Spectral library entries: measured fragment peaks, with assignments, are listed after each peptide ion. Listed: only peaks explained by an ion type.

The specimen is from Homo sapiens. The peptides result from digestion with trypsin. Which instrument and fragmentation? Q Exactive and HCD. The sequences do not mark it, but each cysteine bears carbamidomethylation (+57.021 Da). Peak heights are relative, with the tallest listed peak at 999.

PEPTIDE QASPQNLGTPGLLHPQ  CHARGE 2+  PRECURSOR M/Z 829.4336
147.075[110](y1) 172.107[102](a2)
182.091[80](b2-H2O) 183.075[108](b2-NH3)
185.091[85](SP internal) 200.102[387](b2)
226.117[566](y2-H2O) 235.118[79](HP internal)
244.127[970](y2) 269.123[154](b3-H2O)
270.106[121](b3-NH3) 287.133[254](b3)
340.159[512](PQN internal) 363.175[104](y3-H2O)
381.185[331](y3) 384.186[91](b4)
453.243[241](PQNL internal) 510.266[127](PQNLG internal)
518.306[377](PGLLH internal) 609.259[156](b6-NH3)
611.314[78](PQNLGT internal) 677.857[117](y13-NH3++)
686.369[308](y13++) 722.343[249](b7-NH3)
761.426[999](y7) 820.425[175](parent-H2O++)
862.477[184](y8) 901.483[152](y9-H2O)
919.494[855](y9) 1032.578[254](y10)
1128.607[192](y11-H2O) 1146.618[346](y11)
1259.674[93](b13-H2O) 1371.730[243](y13)
Probability: 0.99